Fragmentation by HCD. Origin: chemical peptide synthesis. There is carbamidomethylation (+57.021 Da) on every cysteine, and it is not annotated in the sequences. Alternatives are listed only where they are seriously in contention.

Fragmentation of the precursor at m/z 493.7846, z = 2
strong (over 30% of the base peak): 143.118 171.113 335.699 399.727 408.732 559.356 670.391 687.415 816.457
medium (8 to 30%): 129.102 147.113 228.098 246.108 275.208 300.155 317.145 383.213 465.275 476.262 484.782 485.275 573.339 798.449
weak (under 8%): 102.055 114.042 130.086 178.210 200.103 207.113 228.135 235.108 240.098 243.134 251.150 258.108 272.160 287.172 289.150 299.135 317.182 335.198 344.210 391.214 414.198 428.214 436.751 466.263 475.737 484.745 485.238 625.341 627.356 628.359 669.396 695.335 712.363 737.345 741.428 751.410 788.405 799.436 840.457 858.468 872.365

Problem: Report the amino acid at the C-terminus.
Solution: Lysine [K].

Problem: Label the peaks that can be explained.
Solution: Imm-E at 102.055; y(1)-H2O at 129.102; y(1)-NH3 at 130.086; a(2) at 143.118; y(1) at 147.113; b(2) at 171.113; internal NL at 228.135; internal EQ-H2O at 240.098; internal LE at 243.134; internal EQ at 258.108; a(3) at 272.160; y(2) at 275.208; b(3) at 300.155; y(6)-NH3++ at 335.699; y(6)++ at 344.210; y(7)-H2O++ at 399.727; y(7)++ at 408.732; b(4) at 428.214; y(8)++ at 465.275; precursor-H2O++ at 484.782; b(5) at 485.238; precursor-NH3++ at 485.275; y(5) at 559.356; y(6)-NH3 at 670.391; y(6) at 687.415; b(7)-NH3 at 695.335; b(7) at 712.363; y(7)-H2O at 798.449; y(7)-NH3 at 799.436; y(7) at 816.457; b(8) at 840.457

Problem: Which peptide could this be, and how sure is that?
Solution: GLEQGNLKK
ID confidence: 99%

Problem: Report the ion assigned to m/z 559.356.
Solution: m/z 559.356 is assigned as y(5), that is, the last 5 residues (GNLKK), charge 1+.

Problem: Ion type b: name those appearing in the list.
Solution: b2, b3, b4, b5, b7 and b8.